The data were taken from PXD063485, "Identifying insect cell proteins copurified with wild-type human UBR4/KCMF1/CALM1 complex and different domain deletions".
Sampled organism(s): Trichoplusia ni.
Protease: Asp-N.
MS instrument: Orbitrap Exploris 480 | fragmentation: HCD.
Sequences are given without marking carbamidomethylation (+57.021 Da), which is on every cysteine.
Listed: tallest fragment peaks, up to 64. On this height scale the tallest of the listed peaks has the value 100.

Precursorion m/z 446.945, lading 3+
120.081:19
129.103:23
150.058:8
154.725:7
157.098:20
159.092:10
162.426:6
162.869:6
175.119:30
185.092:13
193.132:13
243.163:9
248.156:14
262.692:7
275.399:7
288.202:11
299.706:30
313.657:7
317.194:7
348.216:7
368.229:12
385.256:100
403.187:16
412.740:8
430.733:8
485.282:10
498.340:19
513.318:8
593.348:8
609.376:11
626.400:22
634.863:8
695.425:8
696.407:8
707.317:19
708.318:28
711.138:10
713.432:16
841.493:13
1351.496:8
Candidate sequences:
* DRKILSQIPLR - 0.99
Bond coverage: 7 of 10; Protein match: ubiquitinyl hydrolase 1 (LOC113492721, A0A7E5VD15); Taxon: Trichoplusia ni; Residues the ladder does not order: D1-I4
Peak assignments:
y1: 175.119
y3(2+): 193.132
b4-H2O(2+): 248.156
y2: 288.202
b6-H2O(2+): 348.216
y3-NH3: 368.229
y3: 385.256
b7-NH3(2+): 412.740
y4: 498.340
b4: 513.318
b5-NH3: 609.376
b5: 626.400
b6-H2O: 695.425
b6-NH3: 696.407
b6: 713.432
b7: 841.493